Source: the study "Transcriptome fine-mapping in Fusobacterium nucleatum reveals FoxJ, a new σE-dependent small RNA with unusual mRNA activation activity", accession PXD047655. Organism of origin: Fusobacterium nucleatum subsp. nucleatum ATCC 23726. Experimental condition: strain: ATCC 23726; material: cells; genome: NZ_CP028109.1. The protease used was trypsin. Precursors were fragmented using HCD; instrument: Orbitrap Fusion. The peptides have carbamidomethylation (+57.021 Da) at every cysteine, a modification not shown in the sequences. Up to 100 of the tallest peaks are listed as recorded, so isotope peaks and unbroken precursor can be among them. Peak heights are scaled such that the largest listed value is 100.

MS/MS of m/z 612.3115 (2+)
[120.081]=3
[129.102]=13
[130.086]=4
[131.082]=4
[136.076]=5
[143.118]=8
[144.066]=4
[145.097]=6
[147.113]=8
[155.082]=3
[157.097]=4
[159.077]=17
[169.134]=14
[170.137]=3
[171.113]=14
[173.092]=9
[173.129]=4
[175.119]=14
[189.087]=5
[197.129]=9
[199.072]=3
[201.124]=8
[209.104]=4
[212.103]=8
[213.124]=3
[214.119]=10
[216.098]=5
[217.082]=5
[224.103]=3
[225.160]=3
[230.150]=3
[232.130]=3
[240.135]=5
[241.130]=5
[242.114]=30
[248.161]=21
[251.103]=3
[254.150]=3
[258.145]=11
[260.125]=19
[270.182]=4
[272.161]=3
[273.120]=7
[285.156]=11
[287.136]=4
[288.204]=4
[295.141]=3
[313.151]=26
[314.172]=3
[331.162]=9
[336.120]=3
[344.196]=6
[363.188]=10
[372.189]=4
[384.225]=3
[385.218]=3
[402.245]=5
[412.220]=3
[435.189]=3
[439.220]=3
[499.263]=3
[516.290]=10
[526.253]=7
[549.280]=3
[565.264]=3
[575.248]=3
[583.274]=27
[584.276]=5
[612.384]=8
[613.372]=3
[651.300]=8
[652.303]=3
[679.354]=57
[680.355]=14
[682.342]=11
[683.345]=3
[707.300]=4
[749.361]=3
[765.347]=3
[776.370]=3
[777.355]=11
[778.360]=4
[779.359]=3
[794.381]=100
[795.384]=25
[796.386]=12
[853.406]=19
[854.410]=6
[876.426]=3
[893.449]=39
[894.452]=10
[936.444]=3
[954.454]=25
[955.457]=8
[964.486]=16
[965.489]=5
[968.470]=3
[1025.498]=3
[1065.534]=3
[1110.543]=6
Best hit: LGVTGNVGYDTK
Confidence: 85%
Elemental formula: C53H86N14O19; Matched intensity: 27%; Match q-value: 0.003; Organism: Fusobacterium nucleatum; Residues the ladder does not order: G5-N6
Fragment annotation: 147.113 is y1; 248.161 is y2; 363.188 is y3; 526.253 is y4; 583.274 is y5; 682.342 is y6; 853.406 is y8; 954.454 is y9; 1110.543 is y11; 171.113 is b2; 270.182 is b3; 129.102 is y1-H2O; 130.086 is y1-NH3; 230.150 is y2-H2O; 565.264 is y5-H2O; 936.444 is y9-H2O; 143.118 is a2; 240.135 is int GVT-H2O; 258.145 is int GVT; 273.120 is int TGN; 336.120 is int GYD; 372.189 is int VTGN; 435.189 is int VGYD; 136.076 is immonium Y; 584.276 is y5 13C; 683.345 is y6 13C; 854.410 is y8 13C; 955.457 is y9 13C